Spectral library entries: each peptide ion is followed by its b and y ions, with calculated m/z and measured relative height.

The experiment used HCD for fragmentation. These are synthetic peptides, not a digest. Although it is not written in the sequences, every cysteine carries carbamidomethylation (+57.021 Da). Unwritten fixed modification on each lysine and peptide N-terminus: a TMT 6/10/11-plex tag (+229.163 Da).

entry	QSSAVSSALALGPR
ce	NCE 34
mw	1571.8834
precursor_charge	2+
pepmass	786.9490
# Mass, Height, assignment
358.229, 100, b1
1215.669, 48, y13
603.330, 42, b4
702.398, 36, b5
445.261, 33, b2
871.500, 32, y9
532.293, 28, b3
947.500, 25, b8
1131.621, 23, b10
329.193, 21, y3
1128.637, 20, y12
1060.584, 18, b9
970.568, 17, y10
175.119, 16, y1
789.430, 14, b6
1041.605, 14, y11
784.468, 13, y8
272.172, 11, y2
442.277, 11, y4
513.314, 10, y5
876.462, 10, b7
1244.705, 8, b11
697.436, 7, y7
626.398, 6, y6
1398.779, 4, b13
1301.726, 3, b12

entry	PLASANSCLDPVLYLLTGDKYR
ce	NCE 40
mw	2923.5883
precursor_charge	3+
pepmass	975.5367
# Mass, Height, assignment
1258.630, 100, b10
511.344, 60, b3
695.440, 57, y3
598.376, 54, b4
1357.768, 51, y9
440.307, 50, b2
783.456, 49, b6
669.413, 47, b5
1081.620, 44, y7
1194.704, 43, y8
968.536, 39, y6
870.488, 35, b7
348.224, 31, y3^2
1030.519, 30, b8
833.990, 29, y12^2
1470.852, 26, y10
175.119, 25, y1
867.489, 24, y5
1143.603, 18, b9
1666.973, 18, y12
735.930, 12, y10^2
1454.751, 10, b12
338.182, 6, y2
679.388, 6, y9^2
327.223, 5, b1
541.314, 5, y7^2

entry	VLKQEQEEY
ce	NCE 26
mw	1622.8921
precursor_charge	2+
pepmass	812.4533
# Mass, Height, assignment
721.916, 100, b8^2
657.395, 59, b7^2
592.874, 25, b6^2
528.845, 24, b5^2
329.239, 17, b1
1295.668, 15, y8
442.323, 9, b2
799.581, 8, b3
464.323, 7, b4^2
1182.584, 7, y7
1056.682, 6, b5
182.081, 2, y1
568.225, 2, y4
825.326, 2, y6
1313.783, 2, b7

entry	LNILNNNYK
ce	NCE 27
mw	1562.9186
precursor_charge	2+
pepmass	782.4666
# Mass, Height, assignment
881.468, 100, y5
994.552, 84, y6
343.254, 78, b1
457.297, 78, b2
570.381, 76, b3
1221.679, 76, y8
683.465, 70, b4
376.276, 67, y1
767.425, 37, y4
797.508, 34, b5
1107.636, 32, y7
1025.594, 31, b7
539.339, 27, y2
1188.657, 25, b8
653.382, 22, y3
911.551, 17, b6

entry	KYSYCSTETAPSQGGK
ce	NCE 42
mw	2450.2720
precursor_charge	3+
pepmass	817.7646
# Mass, Height, assignment
490.319, 100, y3
802.462, 84, y6
580.812, 55, b5^2
705.409, 50, y5
624.328, 42, b6^2
433.297, 38, y2
739.374, 38, b8^2
674.852, 35, b7^2
587.428, 31, b1
618.377, 28, y4
419.265, 26, b3^2
376.276, 25, y1
500.797, 19, b4^2
375.749, 13, b2^2
873.499, 12, y7
789.897, 11, b9^2
837.523, 11, b3
750.491, 10, b2
294.218, 9, b1^2
401.735, 8, y6^2
1000.587, 8, b4
974.547, 5, y8
217.152, 4, y2^2
646.338, 4, y11^2
1477.740, 4, b8
1247.649, 3, b6
1348.697, 3, b7
245.663, 2, y3^2
825.416, 2, b10^2
1578.787, 2, b9
353.208, 1, y5^2
1103.589, 1, y9

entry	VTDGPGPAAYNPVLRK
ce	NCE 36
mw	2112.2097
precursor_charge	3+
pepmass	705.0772
# Mass, Height, assignment
784.959, 100, y13^2
545.313, 72, b3
756.409, 43, b6
329.239, 29, b1
892.996, 29, y15^2
841.582, 21, y5
602.335, 19, b4
376.276, 17, y1
679.411, 16, y10^2
995.536, 13, b9
1118.688, 12, y7
1414.837, 12, y11
421.295, 11, y5^2
955.625, 11, y6
924.499, 9, b8
1189.725, 9, y8
430.286, 8, b2
842.473, 8, y14^2
1357.815, 8, y10
707.922, 7, y11^2
1272.642, 7, b11
1158.599, 5, b10
478.316, 4, y6^2
532.377, 4, y2
559.848, 4, y7^2
595.366, 4, y8^2
869.478, 4, b15^2
1260.763, 4, y9
645.461, 3, y3
1511.890, 3, y12
1568.911, 3, y13
744.529, 1, y4
853.462, 1, b7

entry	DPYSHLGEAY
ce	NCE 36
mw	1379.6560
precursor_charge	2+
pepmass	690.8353
# Mass, Height, assignment
692.345, 100, b4
415.206, 46, b5^2
345.197, 35, b1
605.313, 26, b3
500.258, 24, b7^2
829.404, 20, b5
564.780, 16, b8^2
471.748, 9, b6^2
182.081, 7, y1
253.118, 5, y2
442.250, 4, b2
600.298, 3, b9^2
1036.473, 3, y9
689.325, 2, y6
999.510, 2, b7